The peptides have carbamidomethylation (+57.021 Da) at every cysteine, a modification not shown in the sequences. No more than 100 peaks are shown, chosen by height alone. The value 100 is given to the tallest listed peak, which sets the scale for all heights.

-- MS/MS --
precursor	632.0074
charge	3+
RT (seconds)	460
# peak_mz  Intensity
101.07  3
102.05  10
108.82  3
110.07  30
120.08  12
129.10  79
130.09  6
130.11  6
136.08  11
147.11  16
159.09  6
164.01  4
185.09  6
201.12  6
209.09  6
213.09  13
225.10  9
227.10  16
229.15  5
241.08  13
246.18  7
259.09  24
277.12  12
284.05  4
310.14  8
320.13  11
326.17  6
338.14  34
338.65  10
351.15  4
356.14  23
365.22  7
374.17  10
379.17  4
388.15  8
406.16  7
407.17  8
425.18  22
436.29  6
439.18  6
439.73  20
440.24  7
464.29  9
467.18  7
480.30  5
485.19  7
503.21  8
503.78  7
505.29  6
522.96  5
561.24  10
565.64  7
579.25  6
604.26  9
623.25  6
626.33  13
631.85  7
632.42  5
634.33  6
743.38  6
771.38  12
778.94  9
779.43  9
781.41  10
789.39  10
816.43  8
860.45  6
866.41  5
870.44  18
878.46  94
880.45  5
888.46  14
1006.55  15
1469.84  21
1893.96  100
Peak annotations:
* 878.46 = y8
* 129.10 = y1-H2O
* 110.07 = H immonium
* 425.18 = b4
* 1469.84 = y14
* 439.73 = y8++
* 870.44 = b9-H2O
* 147.11 = y1
* 1006.55 = y9
* 888.46 = b9
* 626.33 = precursor-NH3+++
* 277.12 = FE internal
* 771.38 = b8-H2O
* 120.08 = F immonium
* 320.13 = b3-H2O
* 781.41 = y7
* 561.24 = b6-H2O
* 338.65 = b7++
* 374.17 = PFE internal
* 789.39 = b8
* 102.05 = a1
* 464.29 = PGPLV internal
* 778.94 = y15++
* 225.10 = HS internal
* 407.17 = b4-H2O
* 365.22 = PGPL internal
* 246.18 = y2
* 503.78 = y9++
* 130.09 = y1-NH3
* 579.25 = b6
* 860.45 = y8-H2O
* 634.33 = y6
* 505.29 = y5
* 130.11 = y1-H2O 13C
* 185.09 = SP internal
* 229.15 = y2-NH3
* 379.17 = HSPG internal
Interpretation: EAHSPGPLVKPFETASVK
Reliability: near certain, 99%
Other candidates: none close
Modified residues: none; Formula: C86H136N22O26; Calculated monoisotopic mass: 1892.9996 Da; Error: +0.4 ppm; Precursor neutral mass: 1893.000 Da; Stretches of unproven order: E1-H3, P5-G6, T14-S16

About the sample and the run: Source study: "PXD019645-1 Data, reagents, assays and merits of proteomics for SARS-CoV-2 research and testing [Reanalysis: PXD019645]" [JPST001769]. The proteins underwent trypsin digestion. Instrument used: Orbitrap Fusion Lumos.